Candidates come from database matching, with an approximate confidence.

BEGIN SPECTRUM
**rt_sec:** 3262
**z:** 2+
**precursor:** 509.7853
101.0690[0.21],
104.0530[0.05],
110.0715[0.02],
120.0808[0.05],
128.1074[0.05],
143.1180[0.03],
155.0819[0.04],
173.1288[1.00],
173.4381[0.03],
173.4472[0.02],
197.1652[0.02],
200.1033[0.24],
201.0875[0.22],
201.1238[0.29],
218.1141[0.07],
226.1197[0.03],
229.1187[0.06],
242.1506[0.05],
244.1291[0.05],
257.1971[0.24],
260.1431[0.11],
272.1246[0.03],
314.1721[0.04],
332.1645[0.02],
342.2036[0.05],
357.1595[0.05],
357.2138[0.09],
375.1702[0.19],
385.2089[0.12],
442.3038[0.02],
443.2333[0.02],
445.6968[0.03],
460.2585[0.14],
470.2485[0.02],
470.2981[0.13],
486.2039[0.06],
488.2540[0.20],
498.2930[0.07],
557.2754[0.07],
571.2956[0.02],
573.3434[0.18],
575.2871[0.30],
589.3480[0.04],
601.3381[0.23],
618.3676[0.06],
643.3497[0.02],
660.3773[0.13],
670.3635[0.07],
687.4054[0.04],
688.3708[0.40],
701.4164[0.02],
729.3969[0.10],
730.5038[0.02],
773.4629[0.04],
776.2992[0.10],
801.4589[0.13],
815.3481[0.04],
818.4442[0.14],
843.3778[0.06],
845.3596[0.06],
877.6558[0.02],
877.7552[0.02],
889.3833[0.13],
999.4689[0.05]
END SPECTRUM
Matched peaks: y2 +QA = 218.1141, y6 = 687.4054, y7 +M = 818.4442, b2 +TV = 201.1238, b3 +M = 332.1645, b4 +K = 460.2585, b5 +D = 575.2871, b6 +I = 688.3708, b7 +L = 801.4589, y2-H2O = 200.1033, y2-NH3 = 201.0875, y3-NH3 = 314.1721, b4-NH3 = 443.2333, b5-H2O = 557.2754, b6-H2O = 670.3635, a2 = 173.1288, a6 = 660.3773, a7 = 773.4629, internal DI = 229.1187, internal LQ = 242.1506, internal KD = 244.1291, internal MK = 260.1431, internal DIL = 342.2036, internal KDI = 357.2138, internal MKD = 375.1702, internal KDIL = 470.2981, internal MKDI = 488.2540, immonium M = 104.0530
Shortlist: {"TVMKDILQA": "99%"}
Modifications: none; Molecular formula: C44H79N11O14S; Explained intensity: 65%; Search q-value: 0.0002; Observed mass: 1017.556 Da; Residues the ladder does not order: T1-V2, Q8-A9

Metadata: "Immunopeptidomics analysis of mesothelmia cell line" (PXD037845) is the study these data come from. Source organism: Homo sapiens. No protease was added before measurement. MS instrument: Orbitrap Fusion.